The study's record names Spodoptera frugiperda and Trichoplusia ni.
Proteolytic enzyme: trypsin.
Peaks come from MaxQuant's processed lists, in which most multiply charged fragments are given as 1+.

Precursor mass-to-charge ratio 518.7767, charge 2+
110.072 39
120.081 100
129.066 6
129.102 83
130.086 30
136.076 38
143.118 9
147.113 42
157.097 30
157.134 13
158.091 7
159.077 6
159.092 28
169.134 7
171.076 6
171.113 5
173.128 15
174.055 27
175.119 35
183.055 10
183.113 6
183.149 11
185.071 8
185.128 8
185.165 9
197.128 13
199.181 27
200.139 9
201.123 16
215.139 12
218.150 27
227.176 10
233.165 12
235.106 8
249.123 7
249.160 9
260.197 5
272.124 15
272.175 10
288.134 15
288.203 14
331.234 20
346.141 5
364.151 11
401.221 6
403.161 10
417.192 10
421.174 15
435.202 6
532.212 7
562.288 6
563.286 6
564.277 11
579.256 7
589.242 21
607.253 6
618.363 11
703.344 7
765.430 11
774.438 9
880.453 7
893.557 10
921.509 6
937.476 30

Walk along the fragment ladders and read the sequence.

The neutral mass of the precursor (m/z 518.7767, 2+) is 1035.539 Da.

y series, read from the C-terminus, starting from water plus a proton (19.018):
y1 147.113: +128.095 = K
y2 218.150: +71.037 = A
y3 331.234: +113.084 = L/I
y5 618.363: +287.129 = a gap that may be M + R, or T + W (this step gives no order)
y6 765.430: +147.067 = F
y7 880.453: +115.023 = D
y8 937.476: +57.023 = G
Remaining mass between the last y ion and MH+: 99.07 = V

The b series is read from the N-terminus and starts from a proton (1.007):
b 157.097: +156.090 = a gap that may be R, or G + V (this step gives no order)
b 272.124: +115.027 = D

Combined: VGDF(287.129 Da)LAK. These steps give only the mass of each gap. L is written for L/I.

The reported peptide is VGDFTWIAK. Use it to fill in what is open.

- TW: calculated 287.127, observed 287.129
The whole peptide comes to 1035.539 Da, against 1035.539 measured.

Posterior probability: 99%
Assignments: 147.113 [y1], 218.150 [y2], 331.234 [y3], 618.363 [y5], 765.430 [y6], 880.453 [y7], 937.476 [y8], 157.097 [b2], 272.124 [b3], 130.086 [y1-NH3], 200.139 [y2-H2O], 201.123 [y2-NH3], 129.102 [a2], 157.134 [int. IA-CO], 185.128 [int. IA], 249.123 [int. FT], 288.134 [int. TW], 346.141 [int. DFT-H2O], 364.151 [int. DFT], 401.221 [int. TWI], 417.192 [int. FTW-H2O], 421.174 [int. GDFT], 435.202 [int. FTW], 120.081 [immonium F], 159.092 [immonium W]